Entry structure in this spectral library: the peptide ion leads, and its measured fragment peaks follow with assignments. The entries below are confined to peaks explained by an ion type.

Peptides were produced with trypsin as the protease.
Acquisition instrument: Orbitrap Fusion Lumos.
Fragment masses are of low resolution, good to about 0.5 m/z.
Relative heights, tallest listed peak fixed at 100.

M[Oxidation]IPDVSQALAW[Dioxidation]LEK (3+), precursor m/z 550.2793
120.19 49 a1
129.16 25 y1-H2O
130.12 28 y1-NH3
147.18 26 y1
233.17 94 a2
261.14 38 b2
330.26 17 a3 or b6 2+
385.36 29 b7-H2O 2+
389.33 21 y3
396.37 20 y6 2+
473.24 35 b4
486.46 21 b9 2+
572.33 45 b5
573.32 16 b5 isotope
607.30 25 y4
641.28 20 b6-H2O
678.36 100 y5
679.36 41 y5 isotope
791.41 66 y6
792.41 38 y6 isotope
862.42 55 y7
863.48 38 y7 isotope
Estimated confidence: 90%